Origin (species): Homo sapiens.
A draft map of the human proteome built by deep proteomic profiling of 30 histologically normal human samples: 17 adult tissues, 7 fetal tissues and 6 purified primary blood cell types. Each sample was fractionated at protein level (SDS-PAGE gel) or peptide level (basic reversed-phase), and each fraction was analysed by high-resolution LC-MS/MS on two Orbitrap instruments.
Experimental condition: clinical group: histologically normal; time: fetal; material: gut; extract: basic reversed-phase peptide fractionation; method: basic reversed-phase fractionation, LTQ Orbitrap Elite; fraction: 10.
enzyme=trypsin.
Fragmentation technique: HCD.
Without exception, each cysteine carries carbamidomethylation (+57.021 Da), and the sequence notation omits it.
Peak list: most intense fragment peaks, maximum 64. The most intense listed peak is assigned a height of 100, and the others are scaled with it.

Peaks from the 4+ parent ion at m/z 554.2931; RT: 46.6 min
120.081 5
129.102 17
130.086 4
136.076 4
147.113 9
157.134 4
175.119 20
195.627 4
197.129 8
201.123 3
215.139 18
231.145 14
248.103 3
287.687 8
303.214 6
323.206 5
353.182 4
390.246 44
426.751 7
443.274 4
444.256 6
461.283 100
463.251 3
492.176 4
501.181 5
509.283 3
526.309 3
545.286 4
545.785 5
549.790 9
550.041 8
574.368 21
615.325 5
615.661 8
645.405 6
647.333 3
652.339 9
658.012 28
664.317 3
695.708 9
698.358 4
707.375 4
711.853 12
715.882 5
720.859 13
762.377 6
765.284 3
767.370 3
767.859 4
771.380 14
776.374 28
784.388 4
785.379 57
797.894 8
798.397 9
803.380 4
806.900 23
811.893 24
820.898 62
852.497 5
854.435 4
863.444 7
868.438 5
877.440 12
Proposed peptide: ELQRQELEREEEALASKR
Match confidence: high, 99%
Elemental formula: C91H156N30O34 | Monoisotopic mass: 2213.1400 Da | Mass error: +1.5 ppm | Protein: Smoothelin (SMTN, P53814) | Protein positions: 36-53 | Order not shown by the fragments: R4-E6, L7-E11
Peaks accounted for:
y1+	175.119
y3++	195.627
a2+	215.139
y4++	231.145
y5++	287.687
y2+	303.214
y6++	323.206
b3-H2O+	353.182
y3+	390.246
y4-H2O+	443.274
y4-NH3+	444.256
y4+	461.283
b4-H2O+	509.283
internal LQRQ	526.309
prec-H2O++++	549.790
prec-NH3++++	550.041
y5+	574.368
y15+++	615.325
y15+++ iso1	615.661
y6+	645.405
b10-H2O++	647.333
y16+++	658.012
y17+++	695.708
y12-NH3++	707.375
b11-H2O++	711.853
y12++	715.882
b11++	720.859
b6-NH3+	767.370
b12-H2O++	776.374
b6+	784.388
b12++	785.379
b13-H2O++	811.893
b13++	820.898
b14-H2O++	868.438
b14++	877.440